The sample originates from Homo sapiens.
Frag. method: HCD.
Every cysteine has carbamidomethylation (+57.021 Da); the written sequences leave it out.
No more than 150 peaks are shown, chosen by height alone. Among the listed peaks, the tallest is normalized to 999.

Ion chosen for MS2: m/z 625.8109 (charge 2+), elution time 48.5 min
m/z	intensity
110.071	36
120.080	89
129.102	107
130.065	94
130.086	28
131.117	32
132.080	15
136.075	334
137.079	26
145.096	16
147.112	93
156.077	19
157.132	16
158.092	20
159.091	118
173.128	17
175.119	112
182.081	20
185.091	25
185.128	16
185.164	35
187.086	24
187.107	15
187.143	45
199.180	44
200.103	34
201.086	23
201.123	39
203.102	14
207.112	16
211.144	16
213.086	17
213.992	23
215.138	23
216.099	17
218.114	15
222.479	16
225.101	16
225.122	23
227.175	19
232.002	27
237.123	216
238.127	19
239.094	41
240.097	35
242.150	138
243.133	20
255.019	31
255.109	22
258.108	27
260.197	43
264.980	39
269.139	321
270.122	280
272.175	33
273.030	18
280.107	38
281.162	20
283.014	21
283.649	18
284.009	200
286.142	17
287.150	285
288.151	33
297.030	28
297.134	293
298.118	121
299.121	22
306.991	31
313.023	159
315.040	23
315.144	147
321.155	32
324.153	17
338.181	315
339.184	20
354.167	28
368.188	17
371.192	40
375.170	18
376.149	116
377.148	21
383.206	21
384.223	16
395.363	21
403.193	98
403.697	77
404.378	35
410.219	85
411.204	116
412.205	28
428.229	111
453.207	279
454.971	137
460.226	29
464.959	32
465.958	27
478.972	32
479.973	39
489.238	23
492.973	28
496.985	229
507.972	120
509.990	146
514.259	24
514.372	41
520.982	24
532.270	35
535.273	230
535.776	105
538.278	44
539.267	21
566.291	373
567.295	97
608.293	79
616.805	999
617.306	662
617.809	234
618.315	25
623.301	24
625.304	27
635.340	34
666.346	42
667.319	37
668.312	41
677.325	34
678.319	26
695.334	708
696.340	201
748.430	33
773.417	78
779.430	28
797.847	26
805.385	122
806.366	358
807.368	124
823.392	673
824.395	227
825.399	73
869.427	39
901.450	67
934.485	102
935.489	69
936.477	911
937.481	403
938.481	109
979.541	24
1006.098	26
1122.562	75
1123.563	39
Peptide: QWLQEIDRY 99%
Modifications: none; Molecular formula: C57H83N15O17; Theoretical neutral mass: 1249.6091 Da; Bonds covered: 8 of 8; Order not shown by the fragments: none
Matched peaks: 136.075 = imm(Y), 137.079 = imm(Y) 13C, 159.091 = imm(W), 182.081 = y1, 215.138 = EI-CO internal, 225.122 = EI-H2O internal, 240.097 = QE-H2O internal, 242.150 = LQ internal, 243.133 = EI internal, 258.108 = QE internal, 283.649 = y4²⁺, 287.150 = a2, 288.151 = a2 13C, 297.134 = b2-H2O, 298.118 = b2-NH3, 299.121 = b2-NH3 13C, 315.144 = b2, 321.155 = y2-NH3, 338.181 = y2, 339.184 = y2 13C, 371.192 = LQE internal, 403.193 = y6-H2O²⁺, 403.697 = y6-H2O²⁺ 13C, 410.219 = b3-H2O, 411.204 = b3-NH3, 412.205 = b3-NH3 13C, 428.229 = b3, 453.207 = y3, 460.226 = y7-NH3²⁺, 514.259 = EIDR internal, 535.273 = b8²⁺, 535.776 = b8²⁺ 13C, 538.278 = b4-H2O, 566.291 = y4, 567.295 = y4 13C, 616.805 = parent-H2O²⁺, 617.306 = parent-H2O²⁺ 13C, 617.809 = parent-H2O²⁺ 13C2, 618.315 = parent-H2O²⁺ 13C3, 667.319 = b5-H2O, 677.325 = y5-H2O, 695.334 = y5, 696.340 = y5 13C, 805.385 = y6-H2O, 806.366 = y6-NH3, 807.368 = y6-NH3 13C, 823.392 = y6, 824.395 = y6 13C, 825.399 = y6 13C2, 936.477 = y7, 937.481 = y7 13C, 938.481 = y7 13C2, 1122.562 = y8, 1123.563 = y8 13C